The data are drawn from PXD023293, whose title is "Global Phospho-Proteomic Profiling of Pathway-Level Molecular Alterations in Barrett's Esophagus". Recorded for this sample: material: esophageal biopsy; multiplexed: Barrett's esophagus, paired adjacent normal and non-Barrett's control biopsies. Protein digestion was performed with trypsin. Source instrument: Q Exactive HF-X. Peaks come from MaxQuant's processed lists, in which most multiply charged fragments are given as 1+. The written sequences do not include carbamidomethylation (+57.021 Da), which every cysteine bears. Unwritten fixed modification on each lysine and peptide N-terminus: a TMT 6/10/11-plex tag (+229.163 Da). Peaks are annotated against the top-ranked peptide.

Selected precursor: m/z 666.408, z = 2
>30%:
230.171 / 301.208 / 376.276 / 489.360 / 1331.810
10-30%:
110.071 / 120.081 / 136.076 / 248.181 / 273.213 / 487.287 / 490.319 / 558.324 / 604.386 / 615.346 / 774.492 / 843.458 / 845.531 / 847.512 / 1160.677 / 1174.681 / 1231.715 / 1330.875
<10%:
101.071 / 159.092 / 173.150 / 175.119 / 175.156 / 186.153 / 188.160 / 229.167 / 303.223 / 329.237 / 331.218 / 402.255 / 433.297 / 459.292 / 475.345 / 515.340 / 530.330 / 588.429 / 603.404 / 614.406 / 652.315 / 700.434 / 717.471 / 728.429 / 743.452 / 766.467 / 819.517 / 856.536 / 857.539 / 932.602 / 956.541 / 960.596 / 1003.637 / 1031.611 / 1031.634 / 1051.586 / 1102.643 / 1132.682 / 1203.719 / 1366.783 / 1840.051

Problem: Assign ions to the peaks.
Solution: 159.09: immonium W; 230.17: tag ion; 273.21: a1+; 301.21: b1+; 376.28: y1+; 459.29: a2+; 487.29: b2+; 489.36: y2+; 530.33: a3+; 558.32: b3+; 604.39: y3+; 615.35: b4+; 700.43: a5+; 717.47: y4+; 728.43: b5+; 774.49: y5+; 843.46: b6+; 845.53: y6+; 956.54: b7+; 1031.61: y7+; 1331.81: precursor+

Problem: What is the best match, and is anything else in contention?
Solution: AWAGIDLK (confidence 99%)